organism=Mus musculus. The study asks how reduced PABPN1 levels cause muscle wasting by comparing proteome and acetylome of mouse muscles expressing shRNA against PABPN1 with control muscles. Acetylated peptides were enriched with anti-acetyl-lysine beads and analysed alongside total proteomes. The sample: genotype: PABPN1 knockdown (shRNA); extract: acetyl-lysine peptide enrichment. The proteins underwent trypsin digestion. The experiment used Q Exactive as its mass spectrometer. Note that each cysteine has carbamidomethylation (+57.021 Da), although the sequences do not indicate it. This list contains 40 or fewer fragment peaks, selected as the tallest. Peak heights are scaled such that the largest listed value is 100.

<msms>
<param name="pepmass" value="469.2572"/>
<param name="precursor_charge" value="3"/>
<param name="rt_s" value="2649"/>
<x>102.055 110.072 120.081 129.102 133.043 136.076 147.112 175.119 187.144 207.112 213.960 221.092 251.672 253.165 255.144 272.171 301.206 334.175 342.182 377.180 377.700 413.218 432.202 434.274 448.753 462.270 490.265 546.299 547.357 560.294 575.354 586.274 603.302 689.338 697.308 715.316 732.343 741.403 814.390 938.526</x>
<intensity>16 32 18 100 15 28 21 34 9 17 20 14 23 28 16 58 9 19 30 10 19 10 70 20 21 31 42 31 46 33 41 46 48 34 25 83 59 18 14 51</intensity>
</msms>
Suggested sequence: IKGYIVEK[+43.0058]CPR
How sure: 0.90
Modified residues: carbamylation on K8 | Molecular formula: C62H104N18O17S | Calculated monoisotopic mass: 1404.7548 Da | Mass error: -3.5 ppm | Matched intensity: 52% | Cleavages seen: 7 of 10 | Protein: Titin (Ttn, A2ASS6) | Location: 15408-15418 | Precursor neutral mass: 1404.750 Da
Peak assignments:
ion	m/z
imm E	102.055
imm C(cam)	133.043
imm Y	136.076
y1	175.119
int(GY)	221.092
y2-NH3	255.144
y2	272.171
int(GYI)	334.175
y3	432.202
a4	434.274
b4	462.270
a5	547.357
b5	575.354
y4-NH3	586.274
y4	603.302
y5-NH3	715.316
y5	732.343
y6-NH3	814.390